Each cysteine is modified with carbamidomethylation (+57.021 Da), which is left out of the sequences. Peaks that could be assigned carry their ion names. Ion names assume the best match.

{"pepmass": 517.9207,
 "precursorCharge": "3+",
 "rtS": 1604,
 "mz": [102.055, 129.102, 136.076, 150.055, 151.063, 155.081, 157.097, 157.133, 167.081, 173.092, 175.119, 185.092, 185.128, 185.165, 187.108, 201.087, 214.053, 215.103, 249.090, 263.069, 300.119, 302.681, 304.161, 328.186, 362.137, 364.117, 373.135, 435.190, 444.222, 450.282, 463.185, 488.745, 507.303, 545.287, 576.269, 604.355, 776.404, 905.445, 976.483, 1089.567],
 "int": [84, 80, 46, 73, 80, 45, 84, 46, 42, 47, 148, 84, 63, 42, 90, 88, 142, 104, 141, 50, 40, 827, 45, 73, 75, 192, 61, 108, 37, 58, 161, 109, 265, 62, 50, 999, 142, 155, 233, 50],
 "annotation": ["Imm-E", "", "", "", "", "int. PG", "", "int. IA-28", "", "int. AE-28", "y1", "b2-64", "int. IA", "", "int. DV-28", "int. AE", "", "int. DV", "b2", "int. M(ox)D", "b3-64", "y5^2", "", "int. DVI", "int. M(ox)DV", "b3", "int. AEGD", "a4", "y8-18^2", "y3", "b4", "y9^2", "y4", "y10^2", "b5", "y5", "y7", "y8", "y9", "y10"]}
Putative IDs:
* TM(ox)DVIAEGDPGFKR, probability 99%
Error: +0.2 ppm | Matched intensity: 88% | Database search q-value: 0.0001 | Protein: Protein FAM114A2 (FAM114A2, Q9NRY5) | Protein positions: 184-197 | Taxon: Homo sapiens | Observed mass: 1550.740 Da | Order taken from the database: T1-M2, G8-D9, F12-K13

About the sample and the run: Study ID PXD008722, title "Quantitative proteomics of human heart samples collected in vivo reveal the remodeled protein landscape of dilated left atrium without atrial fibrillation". Sample organism: Homo sapiens. Recorded for this sample: material: right atrium biopsy; clinical group: mitral valve regurgitation; fraction: 12. The peptides come from proteins digested with trypsin. Fragmentation was carried out by HCD, with Q Exactive as the instrument.